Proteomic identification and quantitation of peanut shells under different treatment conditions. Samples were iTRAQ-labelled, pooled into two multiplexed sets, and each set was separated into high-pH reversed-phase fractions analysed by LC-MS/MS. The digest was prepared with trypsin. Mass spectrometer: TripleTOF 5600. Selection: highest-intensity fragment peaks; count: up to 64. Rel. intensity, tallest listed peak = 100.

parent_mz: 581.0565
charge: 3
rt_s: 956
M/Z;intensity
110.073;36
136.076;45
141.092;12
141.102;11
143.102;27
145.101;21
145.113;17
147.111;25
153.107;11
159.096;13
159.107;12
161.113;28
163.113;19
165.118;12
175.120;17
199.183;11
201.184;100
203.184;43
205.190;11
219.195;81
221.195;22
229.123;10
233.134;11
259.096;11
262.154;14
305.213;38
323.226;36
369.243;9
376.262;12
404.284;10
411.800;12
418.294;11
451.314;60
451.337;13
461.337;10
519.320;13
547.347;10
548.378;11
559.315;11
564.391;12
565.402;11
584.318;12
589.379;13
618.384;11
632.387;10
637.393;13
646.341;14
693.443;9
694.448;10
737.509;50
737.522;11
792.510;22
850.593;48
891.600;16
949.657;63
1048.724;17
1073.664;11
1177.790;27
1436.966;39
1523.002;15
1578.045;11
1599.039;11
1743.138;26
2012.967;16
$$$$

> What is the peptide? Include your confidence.
#1 (itraq8)-K(itraq8)LVVELK(itraq8) [99%]

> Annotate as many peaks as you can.
  305.213 tag ion
  451.314 y1
  564.391 y2
  589.379 b5²⁺
  693.443 y3
  737.509 b1
  792.510 y4
  850.593 b2
  949.657 b3
  1048.724 b4
  1177.790 b5

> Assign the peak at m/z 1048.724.
m/z 1048.724, ion b4, the first 4 residues (KLVV), charge 1+.